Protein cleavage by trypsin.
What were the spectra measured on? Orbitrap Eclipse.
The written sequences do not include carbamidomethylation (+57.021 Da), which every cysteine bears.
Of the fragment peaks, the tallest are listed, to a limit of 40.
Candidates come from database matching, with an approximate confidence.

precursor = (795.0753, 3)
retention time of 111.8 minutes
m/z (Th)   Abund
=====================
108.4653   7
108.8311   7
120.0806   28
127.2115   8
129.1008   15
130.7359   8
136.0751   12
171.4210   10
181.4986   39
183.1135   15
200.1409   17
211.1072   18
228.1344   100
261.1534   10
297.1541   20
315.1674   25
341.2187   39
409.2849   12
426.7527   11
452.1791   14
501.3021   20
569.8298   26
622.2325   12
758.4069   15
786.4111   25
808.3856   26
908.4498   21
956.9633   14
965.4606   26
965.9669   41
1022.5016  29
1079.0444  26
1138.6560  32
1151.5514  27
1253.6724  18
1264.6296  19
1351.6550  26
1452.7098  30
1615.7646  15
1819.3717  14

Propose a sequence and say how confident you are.
LNLINSIYTSLEQFENDKNK
ID confidence: 99%

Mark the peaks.
imm(F)	120.08
imm(Y)	136.08
a_2	200.14
b_2-NH3	211.11
b_2	228.13
y_2	261.15
internal INS-H2O	297.15
internal INS	315.17
b_3	341.22
y_13^2	808.39
y_15^2	908.45
y_16-NH3^2	956.96
y_16^2	965.46
y_16^2 13C	965.97
y_8	1022.50
y_9	1151.55
y_10	1264.63
y_11	1351.66
y_12	1452.71
y_13	1615.76

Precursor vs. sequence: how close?
The calculated m/z is 795.0762, so the error is -1.1 ppm.

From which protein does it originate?
ATP synthase subunit b, chloroplastic (atpF, P08214, Pisum sativum), residues 97 to 116 (other genes whose proteins hold it: 1).

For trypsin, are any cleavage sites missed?
1, C-terminal to K18.